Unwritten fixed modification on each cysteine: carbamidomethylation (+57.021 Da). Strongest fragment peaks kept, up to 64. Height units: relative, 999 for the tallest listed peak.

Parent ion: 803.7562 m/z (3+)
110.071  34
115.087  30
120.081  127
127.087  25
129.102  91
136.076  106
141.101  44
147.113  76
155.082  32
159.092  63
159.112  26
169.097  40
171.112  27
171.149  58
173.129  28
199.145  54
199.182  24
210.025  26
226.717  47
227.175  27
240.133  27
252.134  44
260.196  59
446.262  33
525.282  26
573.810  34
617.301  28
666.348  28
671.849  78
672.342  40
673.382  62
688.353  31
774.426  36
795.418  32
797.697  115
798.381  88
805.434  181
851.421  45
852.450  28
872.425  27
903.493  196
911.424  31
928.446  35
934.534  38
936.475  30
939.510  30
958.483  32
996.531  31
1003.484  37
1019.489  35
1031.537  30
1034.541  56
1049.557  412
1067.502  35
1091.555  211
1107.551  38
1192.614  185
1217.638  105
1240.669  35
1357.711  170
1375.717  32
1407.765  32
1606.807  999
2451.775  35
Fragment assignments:
mz,ion
110.071,Imm-H
129.102,y1-H2O
141.101,int. PA-CO
147.113,y1
169.097,int. PA
171.149,a2
199.145,b2
260.196,y2
446.262,y4
525.282,b10²⁺
573.810,b11²⁺
671.849,y13-H2O²⁺
672.342,y13-NH3²⁺
673.382,y6
688.353,b14²⁺
903.493,y8
934.534,b9
1031.537,b10-H2O
1034.541,y9
1049.557,b10
1091.555,y10
1192.614,y11
1217.638,b12
1357.711,b14-H2O
1375.717,b14
Leading candidate: VVVTVHGEIDPATGMVMNLADLK (confidence 0.99)
Chemical formula: C105H177N27O33S2 | Calculated mass: 2408.2444 Da | Mass error: +1.0 ppm | Share of listed intensity explained: 45% | Bonds covered: 12 of 22 | Protein match: 6-pyruvoyl tetrahydrobiopterin synthase (PTS, Q03393) | Taxon: Homo sapiens | Measured neutral mass: 2408.247 Da | Residues whose order the peaks leave open: V3-I9, V16-M17, N18-L19, A20-D21

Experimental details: Biological source: Homo sapiens. Experimental condition: material: cell lysate immunoprecipitate; genotype: USP20-Flag overexpression; treatment: control IgG pull-down. Digestion protease: trypsin. Instrument for these spectra: Orbitrap Exploris 480. Note that fragments of known charge are reported as if singly charged.